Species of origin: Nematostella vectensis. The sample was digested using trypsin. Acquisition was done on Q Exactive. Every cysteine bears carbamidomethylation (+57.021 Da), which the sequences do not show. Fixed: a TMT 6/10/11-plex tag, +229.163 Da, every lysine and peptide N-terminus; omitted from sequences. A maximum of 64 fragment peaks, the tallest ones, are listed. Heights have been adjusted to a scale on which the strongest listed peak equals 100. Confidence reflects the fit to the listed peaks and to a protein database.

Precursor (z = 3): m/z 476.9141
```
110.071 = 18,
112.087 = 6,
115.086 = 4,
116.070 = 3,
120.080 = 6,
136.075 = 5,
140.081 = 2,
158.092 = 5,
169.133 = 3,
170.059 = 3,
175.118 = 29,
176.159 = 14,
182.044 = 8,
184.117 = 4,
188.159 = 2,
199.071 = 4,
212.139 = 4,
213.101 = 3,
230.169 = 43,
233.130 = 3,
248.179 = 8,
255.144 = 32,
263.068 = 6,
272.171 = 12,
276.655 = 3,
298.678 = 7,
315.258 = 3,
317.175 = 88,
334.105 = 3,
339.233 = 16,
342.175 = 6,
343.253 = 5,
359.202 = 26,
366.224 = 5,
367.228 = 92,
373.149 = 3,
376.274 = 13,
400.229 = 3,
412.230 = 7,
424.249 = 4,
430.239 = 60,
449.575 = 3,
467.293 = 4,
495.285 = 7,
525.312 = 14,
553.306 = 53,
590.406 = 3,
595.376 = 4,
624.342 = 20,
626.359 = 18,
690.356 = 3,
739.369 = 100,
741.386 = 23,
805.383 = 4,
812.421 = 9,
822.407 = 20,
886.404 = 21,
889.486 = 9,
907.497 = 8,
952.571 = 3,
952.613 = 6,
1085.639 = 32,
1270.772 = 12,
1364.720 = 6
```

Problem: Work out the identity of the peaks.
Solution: 739.37 (b4), 367.23 (b1), 430.24 (y4), 553.31 (b2), 230.17 (whole tag), 255.14 (y2-NH3), 175.12 (y1), 359.20 (y3), 741.39 (y7-CH4SO), 886.40 (b5), 624.34 (b3), 822.41 (b5-CH4SO), 110.07 (imm(H)), 626.36 (y6-CH4SO), 339.23 (a1), 525.31 (a2), 272.17 (y2), 812.42 (y8-CH4SO), 412.23 (y4-H2O), 342.18 (y3-NH3), 263.07 (internal-DM[+15.9949]), 112.09 (imm(R-NH3)), 158.09 (y1-NH3), 184.12 (b1++), 805.38 (y7), 373.15 (internal-WAD), 334.11 (internal-ADM[+15.9949]), 690.36 (y6)

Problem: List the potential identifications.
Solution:
- HWADM[+15.9949]LASPR, near certain, 99%